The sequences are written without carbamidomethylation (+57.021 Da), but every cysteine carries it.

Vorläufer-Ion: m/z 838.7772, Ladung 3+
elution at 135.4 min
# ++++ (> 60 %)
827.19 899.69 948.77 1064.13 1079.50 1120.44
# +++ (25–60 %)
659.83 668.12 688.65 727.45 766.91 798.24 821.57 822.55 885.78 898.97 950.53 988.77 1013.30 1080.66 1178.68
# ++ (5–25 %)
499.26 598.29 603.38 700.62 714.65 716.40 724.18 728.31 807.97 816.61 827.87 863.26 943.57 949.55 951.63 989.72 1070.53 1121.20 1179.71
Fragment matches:
- 659.83: b11++
- 668.12: y12++
- 727.45: y7
- 728.31: y7 isotope
- 798.24: y14++
- 898.97: y16++
- 948.77: y17++
- 1013.30: y18++
- 1120.44: y20++
Candidates:
1) QFITEVTTFLHQENVPVTAFGK(+8.01) (confidence 90%)
Modifications: a heavy SILAC label on K22; Formula: C110[13C]6H176N26[15N]2O34; Monoisotopic mass: 2513.3046 Da; Precursor mass error: +2.1 ppm; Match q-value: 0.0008; Protein's organism: Staphylococcus aureus; Precursor neutral mass: 2513.310 Da; Residues whose order the peaks leave open: Q1-F2, I3-T4, F9-L10, Q12-V15, P16-K22

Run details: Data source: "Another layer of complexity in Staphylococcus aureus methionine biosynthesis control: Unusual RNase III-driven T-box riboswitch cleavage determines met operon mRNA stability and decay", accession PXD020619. This one is from Staphylococcus aureus subsp. aureus str. Newman. Proteolytic enzyme: trypsin. Fragmentation used: CID. Fragment masses are of low resolution, good to about 0.5 m/z.